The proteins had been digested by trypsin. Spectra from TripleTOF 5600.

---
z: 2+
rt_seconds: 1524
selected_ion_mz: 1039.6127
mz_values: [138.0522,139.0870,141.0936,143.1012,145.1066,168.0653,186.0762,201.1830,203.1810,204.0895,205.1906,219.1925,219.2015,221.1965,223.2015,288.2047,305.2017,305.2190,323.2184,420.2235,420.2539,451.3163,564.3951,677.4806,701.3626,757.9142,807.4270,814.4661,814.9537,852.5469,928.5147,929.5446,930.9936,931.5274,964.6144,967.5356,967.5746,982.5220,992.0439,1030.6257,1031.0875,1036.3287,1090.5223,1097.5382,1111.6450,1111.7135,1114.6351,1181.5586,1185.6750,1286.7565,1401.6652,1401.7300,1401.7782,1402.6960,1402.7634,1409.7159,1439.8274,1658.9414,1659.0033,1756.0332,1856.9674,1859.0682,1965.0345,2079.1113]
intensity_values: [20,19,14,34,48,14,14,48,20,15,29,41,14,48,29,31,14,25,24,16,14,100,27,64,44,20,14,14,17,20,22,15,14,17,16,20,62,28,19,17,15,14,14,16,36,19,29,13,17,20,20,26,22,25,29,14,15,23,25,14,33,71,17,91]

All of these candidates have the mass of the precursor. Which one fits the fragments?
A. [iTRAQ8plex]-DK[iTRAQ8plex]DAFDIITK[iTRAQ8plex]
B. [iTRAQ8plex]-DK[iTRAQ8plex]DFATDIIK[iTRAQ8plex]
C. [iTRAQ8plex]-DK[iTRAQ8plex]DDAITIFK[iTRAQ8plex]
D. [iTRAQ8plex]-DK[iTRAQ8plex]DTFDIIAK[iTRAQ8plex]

B = [iTRAQ8plex]-DK[iTRAQ8plex]DFATDIIK[iTRAQ8plex]. A count of matched b and y ions gives 7 for A, 13 for B, 6 for C and 6 for D.

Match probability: 0.99
Fragment assignments: 451.3163 = y1; 564.3951 = y2; 677.4806 = y3; 757.9142 = b8 2+; 814.4661 = b9 2+; 852.5469 = b2; 964.6144 = y6; 967.5746 = b3; 1030.6257 = prec-H2O 2+; 1031.0875 = prec-NH3 2+; 1111.6450 = y7; 1114.6351 = b4; 1185.6750 = b5; 1401.7300 = b7; 1659.0033 = y9